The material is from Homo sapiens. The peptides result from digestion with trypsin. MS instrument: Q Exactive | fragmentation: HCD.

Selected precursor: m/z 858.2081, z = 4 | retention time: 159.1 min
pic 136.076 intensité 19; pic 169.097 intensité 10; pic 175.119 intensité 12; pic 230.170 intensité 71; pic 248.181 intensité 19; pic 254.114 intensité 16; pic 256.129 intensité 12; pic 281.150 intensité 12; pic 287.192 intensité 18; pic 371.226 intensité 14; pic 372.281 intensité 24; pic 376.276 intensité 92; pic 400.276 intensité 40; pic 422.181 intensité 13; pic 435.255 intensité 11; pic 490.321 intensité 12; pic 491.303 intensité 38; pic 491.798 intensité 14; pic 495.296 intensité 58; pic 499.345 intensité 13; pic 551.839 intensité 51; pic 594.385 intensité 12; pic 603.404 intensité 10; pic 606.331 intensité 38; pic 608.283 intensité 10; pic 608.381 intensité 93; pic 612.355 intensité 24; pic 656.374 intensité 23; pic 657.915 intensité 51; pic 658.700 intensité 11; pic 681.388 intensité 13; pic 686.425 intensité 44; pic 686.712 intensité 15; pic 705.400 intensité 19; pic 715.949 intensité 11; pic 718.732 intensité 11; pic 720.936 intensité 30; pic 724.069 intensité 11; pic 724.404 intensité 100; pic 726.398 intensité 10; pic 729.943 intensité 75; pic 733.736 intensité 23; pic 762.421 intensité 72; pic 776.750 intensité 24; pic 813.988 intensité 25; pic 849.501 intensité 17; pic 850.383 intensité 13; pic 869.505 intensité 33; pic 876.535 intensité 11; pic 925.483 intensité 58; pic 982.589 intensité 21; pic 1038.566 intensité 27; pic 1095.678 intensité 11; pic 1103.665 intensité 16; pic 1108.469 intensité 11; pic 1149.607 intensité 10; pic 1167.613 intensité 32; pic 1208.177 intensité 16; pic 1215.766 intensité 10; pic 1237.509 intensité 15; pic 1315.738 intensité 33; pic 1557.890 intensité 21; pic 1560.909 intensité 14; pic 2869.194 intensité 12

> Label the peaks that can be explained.
y1 376.276, y2 491.303, y3 606.331, y4 705.400, y5 762.421, y6 925.483, y7 1038.566, y8 1167.613, b4^2 495.296, b5^2 551.839, b6 1215.766, b6^2 608.381, b7^2 657.915, b8^2 686.425, b9^2 729.943, b11^2 813.988, y8-H2O 1149.607, b9-H2O^2 720.936, internal-PA 169.097, internal-SPA 256.129, immonium Y 136.076, tag ion 230.170

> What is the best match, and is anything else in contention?
1. (+229.16)-C(+57.02)K(+229.16)LELLVGSPASC(+57.02)M(+15.99)ELELYGVDDK(+229.16), 0.90
Further peaks fit a co-eluting peptide: (+229.16)-GLPDNISSVLNK(+229.16) [z=2] - b2 400.276, y2 490.321, y3 603.404, b4 612.355, b5 726.398, y6 876.535, y8 1103.665, y10 1315.738